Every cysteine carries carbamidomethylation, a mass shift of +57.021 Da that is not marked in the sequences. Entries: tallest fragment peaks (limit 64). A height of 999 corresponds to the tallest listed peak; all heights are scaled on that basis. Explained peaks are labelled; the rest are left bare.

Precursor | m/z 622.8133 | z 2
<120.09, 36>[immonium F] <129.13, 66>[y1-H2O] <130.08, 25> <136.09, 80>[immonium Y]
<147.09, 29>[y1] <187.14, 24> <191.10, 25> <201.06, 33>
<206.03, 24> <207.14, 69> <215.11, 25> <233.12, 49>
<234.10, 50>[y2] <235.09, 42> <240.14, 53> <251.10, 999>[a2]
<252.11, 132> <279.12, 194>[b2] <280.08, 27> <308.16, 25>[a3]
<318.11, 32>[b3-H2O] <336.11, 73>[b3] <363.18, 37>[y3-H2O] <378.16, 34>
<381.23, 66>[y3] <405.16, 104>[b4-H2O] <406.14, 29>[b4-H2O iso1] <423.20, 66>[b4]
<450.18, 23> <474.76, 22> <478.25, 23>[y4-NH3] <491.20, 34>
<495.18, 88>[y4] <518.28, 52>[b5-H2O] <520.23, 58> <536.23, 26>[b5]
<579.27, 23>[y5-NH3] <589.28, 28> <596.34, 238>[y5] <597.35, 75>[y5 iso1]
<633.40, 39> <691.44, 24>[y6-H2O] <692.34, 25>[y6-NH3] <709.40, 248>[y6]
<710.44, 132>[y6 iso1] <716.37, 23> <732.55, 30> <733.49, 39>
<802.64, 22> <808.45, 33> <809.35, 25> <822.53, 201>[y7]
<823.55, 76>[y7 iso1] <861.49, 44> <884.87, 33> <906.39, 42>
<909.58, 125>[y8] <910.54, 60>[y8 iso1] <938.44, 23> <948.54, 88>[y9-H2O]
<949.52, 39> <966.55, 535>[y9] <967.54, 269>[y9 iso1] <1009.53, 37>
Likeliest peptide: DYGSLLTNFSK [99%]
Modifications: none; Precursor error: +2.9 ppm; Cleavages seen: 9 of 10; Protein match: phenylalanine--tRNA ligase (Nmar_1488, A9A4T0); Organism: Nitrosopumilus maritimus; Precursor neutral mass: 1243.612 Da; Order taken from the database: D1-Y2

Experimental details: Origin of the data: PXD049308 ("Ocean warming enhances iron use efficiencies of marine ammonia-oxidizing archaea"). Sample source (organism): Nitrosopumilus maritimus SCM1. Conditions of this sample: strain: SCM1; material: whole cells; medium: trace metal clean medium with 1 mM ammonia. Protease for the digest: trypsin. For these measurements the instrument was Orbitrap Fusion. Expect fragment mass errors of up to 0.5 m/z.